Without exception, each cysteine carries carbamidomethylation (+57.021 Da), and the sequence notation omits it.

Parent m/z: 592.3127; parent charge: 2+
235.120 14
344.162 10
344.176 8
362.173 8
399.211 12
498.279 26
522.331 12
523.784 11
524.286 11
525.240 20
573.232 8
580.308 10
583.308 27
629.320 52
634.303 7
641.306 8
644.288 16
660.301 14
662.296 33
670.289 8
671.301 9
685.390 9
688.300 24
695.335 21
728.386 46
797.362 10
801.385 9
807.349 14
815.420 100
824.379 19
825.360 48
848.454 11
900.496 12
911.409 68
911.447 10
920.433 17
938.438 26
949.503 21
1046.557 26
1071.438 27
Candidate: HPTYYYIVK
Probability: 0.99
Modified residues: none | Molecular formula: C59H82N12O14 | Neutral mass: 1182.611 Da | Residues whose order the peaks leave open: V8-K9
Explained peaks:
235.120 14 b2
344.162 10 int. PTY-H2O
344.176 8 unassigned
362.173 8 int. PTY
399.211 12 unassigned
498.279 26 unassigned
522.331 12 y4
523.784 11 y8^2
524.286 11 y8^2 M+1
525.240 20 unassigned
573.232 8 unassigned
580.308 10 unassigned
583.308 27 prec-H2O^2
629.320 52 unassigned
634.303 7 a5
641.306 8 unassigned
644.288 16 b5-H2O
660.301 14 unassigned
662.296 33 b5
670.289 8 unassigned
671.301 9 unassigned
685.390 9 y5
688.300 24 int. PTYYY
695.335 21 unassigned
728.386 46 unassigned
797.362 10 a6
801.385 9 int. PTYYYI
807.349 14 b6-H2O
815.420 100 unassigned
824.379 19 unassigned
825.360 48 b6
848.454 11 y6
900.496 12 unassigned
911.409 68 unassigned
911.447 10 unassigned
920.433 17 b7-H2O
938.438 26 b7
949.503 21 y7
1046.557 26 y8
1071.438 27 unassigned

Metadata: Derived from Adineta vaga. Conditions of this sample: material: whole animal soluble protein extract. Enzyme used for proteolysis: trypsin. Source instrument: timsTOF Pro.